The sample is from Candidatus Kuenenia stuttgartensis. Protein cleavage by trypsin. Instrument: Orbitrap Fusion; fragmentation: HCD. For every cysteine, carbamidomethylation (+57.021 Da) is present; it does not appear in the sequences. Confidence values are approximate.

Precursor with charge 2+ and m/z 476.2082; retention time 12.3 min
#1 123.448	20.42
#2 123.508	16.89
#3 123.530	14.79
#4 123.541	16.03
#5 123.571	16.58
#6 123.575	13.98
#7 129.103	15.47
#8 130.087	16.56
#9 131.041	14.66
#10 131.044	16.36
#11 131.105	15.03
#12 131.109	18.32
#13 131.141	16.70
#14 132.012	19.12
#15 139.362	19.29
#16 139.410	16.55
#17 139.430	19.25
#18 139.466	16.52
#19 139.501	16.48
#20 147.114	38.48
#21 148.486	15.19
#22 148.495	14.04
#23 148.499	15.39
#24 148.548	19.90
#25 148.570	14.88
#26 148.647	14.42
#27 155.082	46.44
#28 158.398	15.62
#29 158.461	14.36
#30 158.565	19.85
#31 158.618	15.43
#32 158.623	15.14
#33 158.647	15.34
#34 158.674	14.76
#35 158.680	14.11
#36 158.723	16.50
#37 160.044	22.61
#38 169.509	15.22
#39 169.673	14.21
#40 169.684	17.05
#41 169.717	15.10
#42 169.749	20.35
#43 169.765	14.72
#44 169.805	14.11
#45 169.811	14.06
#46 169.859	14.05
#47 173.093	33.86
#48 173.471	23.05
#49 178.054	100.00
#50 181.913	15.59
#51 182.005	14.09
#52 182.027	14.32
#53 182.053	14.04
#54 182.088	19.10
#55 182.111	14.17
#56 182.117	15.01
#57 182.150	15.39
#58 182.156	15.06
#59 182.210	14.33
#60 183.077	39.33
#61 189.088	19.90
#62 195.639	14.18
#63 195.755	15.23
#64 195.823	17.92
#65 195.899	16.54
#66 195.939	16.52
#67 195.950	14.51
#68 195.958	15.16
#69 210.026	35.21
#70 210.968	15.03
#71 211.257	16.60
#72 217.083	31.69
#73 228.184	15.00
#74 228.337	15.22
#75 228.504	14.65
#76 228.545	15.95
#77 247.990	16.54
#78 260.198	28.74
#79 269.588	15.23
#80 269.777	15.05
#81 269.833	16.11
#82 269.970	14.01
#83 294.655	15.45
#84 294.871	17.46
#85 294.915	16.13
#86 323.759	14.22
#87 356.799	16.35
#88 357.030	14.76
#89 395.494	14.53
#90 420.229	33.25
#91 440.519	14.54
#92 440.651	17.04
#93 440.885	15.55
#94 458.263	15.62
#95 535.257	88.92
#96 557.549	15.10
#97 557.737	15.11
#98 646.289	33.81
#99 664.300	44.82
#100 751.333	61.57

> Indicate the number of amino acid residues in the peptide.
It has 8 residues.

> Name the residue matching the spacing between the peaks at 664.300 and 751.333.
Taking the difference yields 87.033, in agreement with serine (S), residue mass 87.032.

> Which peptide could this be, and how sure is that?
EASEDCLK, 0.99

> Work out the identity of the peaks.
129.103 (y1-H2O) | 130.087 (y1-NH3) | 147.114 (y1) | 173.093 (a2) | 183.077 (b2-H2O) | 260.198 (y2) | 420.229 (y3) | 535.257 (y4) | 646.289 (y5-H2O) | 664.300 (y5) | 751.333 (y6)

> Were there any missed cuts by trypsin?
None present.

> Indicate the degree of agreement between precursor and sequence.
+0.4 ppm, based on a calculated m/z of 476.2080.

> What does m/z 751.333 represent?
Peak at m/z 751.333, assigned y6: the last 6 residues (SEDCLK), charge 1+.